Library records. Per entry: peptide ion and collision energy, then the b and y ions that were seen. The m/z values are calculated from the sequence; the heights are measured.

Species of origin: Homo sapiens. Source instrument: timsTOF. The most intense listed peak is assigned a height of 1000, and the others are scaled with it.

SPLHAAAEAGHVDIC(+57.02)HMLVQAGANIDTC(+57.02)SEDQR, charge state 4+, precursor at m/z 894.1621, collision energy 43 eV
- [303.178,339] = y2
- [397.659,388] = y6++
- [418.204,260] = y3
- [435.235,207] = b4
- [448.182,595] = y7++
- [506.272,119] = b5
- [521.757,630] = b11++
- [547.247,432] = y4
- [571.291,322] = b12++
- [577.309,216] = b6
- [628.805,538] = b13++
- [634.279,996] = y5
- [683.289,300] = y12++
- [685.347,326] = b14++
- [765.362,383] = b15++
- [777.389,260] = b8
- [794.310,485] = y6
- [833.891,308] = b16++
- [848.426,176] = b9
- [895.357,436] = y7
- [899.412,273] = b17++
- [905.448,172] = b10
- [955.954,286] = b18++
- [1005.488,273] = b19++
- [1010.384,1000] = y8
- [1069.517,137] = b20++
- [1105.036,115] = b21++
- [1123.468,198] = y9
- [1141.575,145] = b12
- [1159.520,511] = y20++
- [1226.086,181] = b24++
- [1237.511,93] = y10
- [1282.628,185] = b25++
- [1365.570,211] = y12
- [1564.666,141] = y14

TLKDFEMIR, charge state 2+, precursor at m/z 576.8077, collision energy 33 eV
- [215.139,520] = b2
- [419.243,343] = y3
- [458.261,210] = b4
- [548.286,746] = y4
- [605.329,458] = b5
- [695.354,1000] = y5
- [734.372,425] = b6
- [810.381,823] = y6
- [865.412,227] = b7
- [938.476,585] = y7
- [978.496,160] = b8
- [1051.560,50] = y8

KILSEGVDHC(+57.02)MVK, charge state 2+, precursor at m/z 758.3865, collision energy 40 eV
- [242.186,1000] = b2
- [628.366,505] = b6
- [674.311,483] = y5
- [727.435,703] = b7
- [789.338,626] = y6
- [842.462,396] = b8
- [945.428,890] = y8
- [1161.503,527] = y10
- [1270.592,527] = b11
- [1274.587,648] = y11